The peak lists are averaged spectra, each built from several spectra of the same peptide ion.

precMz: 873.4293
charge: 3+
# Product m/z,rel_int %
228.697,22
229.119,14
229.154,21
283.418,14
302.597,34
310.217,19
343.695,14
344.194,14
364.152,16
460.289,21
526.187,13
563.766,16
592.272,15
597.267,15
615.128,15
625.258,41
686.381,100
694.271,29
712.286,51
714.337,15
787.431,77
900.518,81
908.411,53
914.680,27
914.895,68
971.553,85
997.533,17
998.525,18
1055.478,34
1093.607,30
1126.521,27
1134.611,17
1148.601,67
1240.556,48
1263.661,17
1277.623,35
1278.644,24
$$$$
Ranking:
1. DHDTGVSPVFAGGV[Oxidation]EYAITPEIATR (99%)
Chemical formula: C115H176N30O40 | Intensity explained: 64% | Residues the ladder does not order: D1-G5, P8-V9, P20-E21, I22-R25
Peaks accounted for: 460.29 = y4, 686.38 = y6, 343.70 = y6(2+), 787.43 = y7, 900.52 = y8, 971.55 = y9, 1134.61 = y10, 1263.66 = y11, 526.19 = b5, 625.26 = b6, 712.29 = b7, 908.41 = b9, 1055.48 = b10, 1126.52 = b11, 563.77 = b11(2+), 592.27 = b12(2+), 1240.56 = b13, 694.27 = b7-18, 597.27 = a6, 344.19 = int(PVF), 364.15 = int(EYA)

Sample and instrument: Origin (species): Escherichia coli. Fragmentation was carried out by HCD.